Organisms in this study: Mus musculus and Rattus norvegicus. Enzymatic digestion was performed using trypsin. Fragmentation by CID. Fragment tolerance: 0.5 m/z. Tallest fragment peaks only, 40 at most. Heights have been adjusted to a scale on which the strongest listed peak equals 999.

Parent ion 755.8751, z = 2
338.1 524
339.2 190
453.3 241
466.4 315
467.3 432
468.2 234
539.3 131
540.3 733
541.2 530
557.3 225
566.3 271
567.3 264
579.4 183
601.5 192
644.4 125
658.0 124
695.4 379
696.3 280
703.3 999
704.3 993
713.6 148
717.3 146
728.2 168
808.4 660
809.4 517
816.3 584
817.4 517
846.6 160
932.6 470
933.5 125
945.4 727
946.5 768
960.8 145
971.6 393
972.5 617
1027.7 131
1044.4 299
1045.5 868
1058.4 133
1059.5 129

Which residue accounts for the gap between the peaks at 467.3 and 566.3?
The gap comes to 99.0. The residue that fits is valine (V), residue mass 99.1.

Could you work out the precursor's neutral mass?
In daltons, 1509.736, from (m/z − 1.00728) × 2.

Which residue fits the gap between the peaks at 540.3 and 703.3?
The difference is 163.0, which corresponds to tyrosine (Y), residue mass 163.1.

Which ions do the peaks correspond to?
338.1	y2 or b3
453.3	y3
467.3	b4
540.3	y4
566.3	b5
695.4	b6
703.3	y5
808.4	b7
816.3	y6
945.4	y7
971.6	b8
1044.4	y8

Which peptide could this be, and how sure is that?
(pyro)-QLLEVELYSDYR [99%]